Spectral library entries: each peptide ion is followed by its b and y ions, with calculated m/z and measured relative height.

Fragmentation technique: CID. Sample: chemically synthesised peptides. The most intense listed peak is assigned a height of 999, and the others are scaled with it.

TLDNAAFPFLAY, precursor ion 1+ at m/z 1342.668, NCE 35
444.209 6 b4+
515.246 21 b5+
586.283 10 b6+
610.324 753 y5+
733.352 158 b7+
757.392 450 y6+
828.429 149 y7+
830.404 7 b8+
899.466 43 y8+
977.473 111 b9+
1013.509 53 y9+
1090.557 531 b10+
1128.536 9 y10+
1161.594 999 b11+

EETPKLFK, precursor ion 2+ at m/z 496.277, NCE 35
147.113 73 y1+
259.092 185 b2+
268.184 2 y4++
293.148 1 b5++
294.181 197 y2+
316.710 114 y5++
349.690 6 b6++
360.140 49 b3+
367.234 591 y6++
407.265 167 y3+
423.224 283 b7++
431.755 367 y7++
535.360 63 y4+
585.288 10 b5+
632.413 999 y5+
698.372 44 b6+
733.461 800 y6+
845.440 259 b7+
862.503 23 y7+

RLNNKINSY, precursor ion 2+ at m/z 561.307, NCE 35
182.081 58 y1+
249.643 4 b4++
269.113 162 y2+
270.192 68 b2+
313.690 25 b5++
369.693 9 y6++
370.232 133 b6++
383.156 163 y3+
384.235 131 b3+
427.254 340 b7++
470.770 684 b8++
483.256 17 y8++
496.240 60 y4+
498.278 307 b4+
624.335 48 y5+
626.373 531 b5+
738.378 59 y6+
739.457 999 b6+
852.421 22 y7+
853.500 139 b7+
940.532 22 b8+
965.505 24 y8+

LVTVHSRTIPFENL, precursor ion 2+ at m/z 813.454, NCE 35
246.145 4 y2+
314.207 10 b3+
375.187 18 y3+
397.238 2 b7++
413.276 7 b4+
495.274 6 y8++
504.303 13 b9++
522.256 23 y4+
550.335 30 b5+
552.830 10 b10++
607.320 30 y10++
619.309 665 y5+
626.364 32 b11++
637.367 19 b6+
656.854 19 y11++
690.885 185 b12++
707.378 69 y12++
732.393 36 y6+
747.907 282 b13++
756.912 51 y13++
793.468 36 b7+
833.440 7 y7+
894.516 42 b8+
989.541 69 y8+
1007.600 999 b9+
1076.573 89 y9+
1104.652 13 b10+
1213.632 89 y10+
1251.721 33 b11+
1312.701 9 y11+
1380.763 21 b12+
1413.749 15 y12+
1494.806 1 b13+

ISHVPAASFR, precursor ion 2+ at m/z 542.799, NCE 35
175.119 42 y1+
201.123 6 b2+
267.655 1 b5++
276.150 18 y5++
303.174 4 b6++
322.187 9 y2+
338.182 181 b3+
374.211 12 y7++
382.208 2 b8++
409.219 93 y3+
437.251 422 b4+
442.741 353 y8++
480.257 13 y4+
486.257 115 y9++
534.303 320 b5+
551.294 18 y5+
605.341 9 b6+
648.346 999 y6+
676.378 12 b7+
747.415 143 y7+
884.474 13 y8+
910.478 3 b9+
971.506 1 y9+

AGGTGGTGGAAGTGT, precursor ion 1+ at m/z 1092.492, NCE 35
335.156 6 y4+
406.193 63 y5+
477.230 37 y6+
502.226 36 b7+
534.252 83 y7+
559.247 48 b8+
591.273 496 y8+
616.269 58 b9+
687.306 304 b10+
692.321 236 y9+
749.342 384 y10+
758.343 778 b11+
806.364 798 y11+
815.364 281 b12+
907.412 344 y12+
916.412 789 b13+
964.433 999 y13+
973.433 362 b14+
1021.454 124 y14+